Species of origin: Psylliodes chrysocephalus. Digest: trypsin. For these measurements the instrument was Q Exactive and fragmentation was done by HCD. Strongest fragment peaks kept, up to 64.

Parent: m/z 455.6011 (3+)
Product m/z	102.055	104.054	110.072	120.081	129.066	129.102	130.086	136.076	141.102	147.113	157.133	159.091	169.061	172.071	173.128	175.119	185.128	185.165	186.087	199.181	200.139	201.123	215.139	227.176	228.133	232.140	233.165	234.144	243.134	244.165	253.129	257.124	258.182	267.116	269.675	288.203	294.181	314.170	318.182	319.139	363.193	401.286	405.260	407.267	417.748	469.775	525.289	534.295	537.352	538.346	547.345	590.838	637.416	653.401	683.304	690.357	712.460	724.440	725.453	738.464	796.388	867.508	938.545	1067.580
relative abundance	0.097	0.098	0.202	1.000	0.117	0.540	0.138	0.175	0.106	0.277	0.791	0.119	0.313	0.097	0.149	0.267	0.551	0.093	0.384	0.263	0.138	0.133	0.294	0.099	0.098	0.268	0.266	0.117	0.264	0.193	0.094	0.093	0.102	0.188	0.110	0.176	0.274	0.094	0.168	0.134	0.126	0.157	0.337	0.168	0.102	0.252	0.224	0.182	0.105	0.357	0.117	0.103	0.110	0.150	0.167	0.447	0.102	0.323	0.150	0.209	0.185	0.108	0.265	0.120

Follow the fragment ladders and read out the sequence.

The 3+ precursor ion, m/z 455.6011, has neutral mass 1363.781 Da.

y ladder from the C-terminus, baseline water + proton = 19.018:
y1 175.119: +156.101 = R
y2 288.203: +113.084 = L/I
y3 401.286: +113.083 = L/I
y4 538.346: +137.060 = H
y5 637.416: +99.070 = V
y6 738.464: +101.048 = T
y7 867.508: +129.044 = E
y8 938.545: +71.037 = A
y9 1067.580: +129.035 = E
MH+ exceeds the last y ion by 297.21, corresponding to a stretch of undetermined residues

These steps get as far as <297.21>EAETVHLLR, leaving the gaps open. Leu and Ile weigh the same, so both are written L.

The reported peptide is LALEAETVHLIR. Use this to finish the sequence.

LAL weighs 297.205, for the gap of 297.21.
The whole peptide comes to 1363.782 Da, against 1363.781 measured.

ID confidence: very strong, 99%
Fragment ions: {"102.055": "imm. E", "110.072": "imm. H", "157.133": "a2", "175.119": "y1", "185.128": "b2", "269.675": "y4^2", "288.203": "y2", "314.170": "internal-ALE", "401.286": "y3", "469.775": "y8^2", "525.289": "y9-H2O^2", "534.295": "y9^2", "538.346": "y4", "590.838": "y10^2", "637.416": "y5", "738.464": "y6", "867.508": "y7", "938.545": "y8", "1067.580": "y9"}
Likely also present: GQAFVIFK, 2+, precursor 455.26. Ions: y1 147.113, b2 186.087, b3 257.124, y2 294.181, y3 407.267, y5 653.401, y6 724.440